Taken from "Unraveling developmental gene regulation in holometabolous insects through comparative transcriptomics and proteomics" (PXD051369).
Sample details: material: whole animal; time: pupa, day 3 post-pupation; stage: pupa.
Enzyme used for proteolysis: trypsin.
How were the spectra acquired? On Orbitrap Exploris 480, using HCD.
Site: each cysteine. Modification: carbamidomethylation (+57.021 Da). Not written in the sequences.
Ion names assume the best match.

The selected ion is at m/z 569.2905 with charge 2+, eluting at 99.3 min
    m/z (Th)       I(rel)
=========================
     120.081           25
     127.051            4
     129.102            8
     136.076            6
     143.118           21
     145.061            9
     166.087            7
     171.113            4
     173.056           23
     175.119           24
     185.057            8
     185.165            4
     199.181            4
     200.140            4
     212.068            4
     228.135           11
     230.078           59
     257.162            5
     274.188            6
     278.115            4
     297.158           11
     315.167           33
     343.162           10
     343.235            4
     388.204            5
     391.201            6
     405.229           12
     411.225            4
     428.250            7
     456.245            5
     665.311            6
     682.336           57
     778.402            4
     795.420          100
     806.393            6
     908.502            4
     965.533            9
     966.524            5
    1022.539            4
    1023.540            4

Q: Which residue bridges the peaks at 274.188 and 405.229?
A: The separation is 131.041, consistent with methionine (M) at residue mass 131.040.

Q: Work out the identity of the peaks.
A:
mz,ion
175.12,y1
274.19,y2
405.23,y3
682.34,y5
795.42,y6
908.50,y7
965.53,y8
1022.54,y9
173.06,b2
230.08,b3
343.16,b4
456.25,b5
257.16,y2-NH3
388.20,y3-NH3
665.31,y5-NH3
212.07,b3-H2O
145.06,a2
315.17,a4
428.25,a5
143.12,internal-GI-CO
171.11,internal-GI
200.14,internal-LN-CO
228.14,internal-LN
278.12,internal-NY
391.20,internal-LNY
136.08,imm Y
1023.54,y9 13C

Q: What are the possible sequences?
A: N(+0.98)GGILNYMVR
Certainty: 0.98
Other possibilities: none

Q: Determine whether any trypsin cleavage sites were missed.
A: Missed sites: 0.

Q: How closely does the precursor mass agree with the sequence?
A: +1.4 ppm, based on a calculated m/z of 569.2897.

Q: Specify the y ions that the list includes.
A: y1, y2, y3, y5, y6, y7, y8 and y9.

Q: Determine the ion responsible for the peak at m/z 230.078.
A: m/z 230.078 represents b3, namely the first 3 residues (NGG), charge 1+.